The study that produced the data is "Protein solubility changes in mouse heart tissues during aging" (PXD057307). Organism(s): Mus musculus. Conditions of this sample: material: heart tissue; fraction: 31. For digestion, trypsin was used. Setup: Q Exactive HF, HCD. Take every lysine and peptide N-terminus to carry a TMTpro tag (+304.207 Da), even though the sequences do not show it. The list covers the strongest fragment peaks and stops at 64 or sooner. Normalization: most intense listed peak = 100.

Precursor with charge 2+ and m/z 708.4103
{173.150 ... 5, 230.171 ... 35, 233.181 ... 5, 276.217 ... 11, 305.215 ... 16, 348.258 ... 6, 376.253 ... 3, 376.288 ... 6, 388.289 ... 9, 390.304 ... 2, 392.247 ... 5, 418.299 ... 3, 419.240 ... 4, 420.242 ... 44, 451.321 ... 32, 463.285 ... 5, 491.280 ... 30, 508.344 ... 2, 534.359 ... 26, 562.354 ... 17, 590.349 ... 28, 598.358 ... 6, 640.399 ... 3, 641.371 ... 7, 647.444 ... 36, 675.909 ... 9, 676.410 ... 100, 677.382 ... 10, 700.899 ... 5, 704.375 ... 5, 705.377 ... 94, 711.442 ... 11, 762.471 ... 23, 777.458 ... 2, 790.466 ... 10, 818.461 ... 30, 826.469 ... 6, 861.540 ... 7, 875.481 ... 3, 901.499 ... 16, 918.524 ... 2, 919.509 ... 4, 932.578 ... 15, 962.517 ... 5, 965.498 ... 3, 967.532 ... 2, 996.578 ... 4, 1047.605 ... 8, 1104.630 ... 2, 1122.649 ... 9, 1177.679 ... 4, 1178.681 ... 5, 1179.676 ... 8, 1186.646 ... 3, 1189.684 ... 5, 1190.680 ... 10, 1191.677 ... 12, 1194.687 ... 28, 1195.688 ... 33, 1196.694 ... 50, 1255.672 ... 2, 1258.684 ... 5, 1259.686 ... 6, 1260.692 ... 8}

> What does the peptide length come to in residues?
Peptide length = 7 residues.

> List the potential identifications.
DAVDLM[+15.9949]K
Confidence: almost certain

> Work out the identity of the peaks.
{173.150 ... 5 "?", 230.171 ... 35 "?", 233.181 ... 5 "?", 276.217 ... 11 "?", 305.215 ... 16 "intact tag", 348.258 ... 6 "?", 376.253 ... 3 "?", 376.288 ... 6 "?", 388.289 ... 9 "?", 390.304 ... 2 "?", 392.247 ... 5 "a1", 418.299 ... 3 "?", 419.240 ... 4 "?", 420.242 ... 44 "b1", 451.321 ... 32 "y1", 463.285 ... 5 "a2", 491.280 ... 30 "b2", 508.344 ... 2 "?", 534.359 ... 26 "y2-CH4SO", 562.354 ... 17 "a3", 590.349 ... 28 "b3", 598.358 ... 6 "y2", 640.399 ... 3 "?", 641.371 ... 7 "?", 647.444 ... 36 "y3-CH4SO", 675.909 ... 9 "?", 676.410 ... 100 "p-CH4SO++", 677.382 ... 10 "a4", 700.899 ... 5 "?", 704.375 ... 5 "?", 705.377 ... 94 "b4", 711.442 ... 11 "y3", 762.471 ... 23 "y4-CH4SO", 777.458 ... 2 "?", 790.466 ... 10 "a5", 818.461 ... 30 "b5", 826.469 ... 6 "y4", 861.540 ... 7 "y5-CH4SO", 875.481 ... 3 "?", 901.499 ... 16 "b6-CH4SO", 918.524 ... 2 "?", 919.509 ... 4 "?", 932.578 ... 15 "y6-CH4SO", 962.517 ... 5 "?", 965.498 ... 3 "b6", 967.532 ... 2 "?", 996.578 ... 4 "y6", 1047.605 ... 8 "?", 1104.630 ... 2 "?", 1122.649 ... 9 "?", 1177.679 ... 4 "?", 1178.681 ... 5 "?", 1179.676 ... 8 "?", 1186.646 ... 3 "?", 1189.684 ... 5 "?", 1190.680 ... 10 "?", 1191.677 ... 12 "?", 1194.687 ... 28 "?", 1195.688 ... 33 "?", 1196.694 ... 50 "?", 1255.672 ... 2 "?", 1258.684 ... 5 "?", 1259.686 ... 6 "?", 1260.692 ... 8 "?"}

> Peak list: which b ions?
b1, b2, b3, b4, b5 and b6.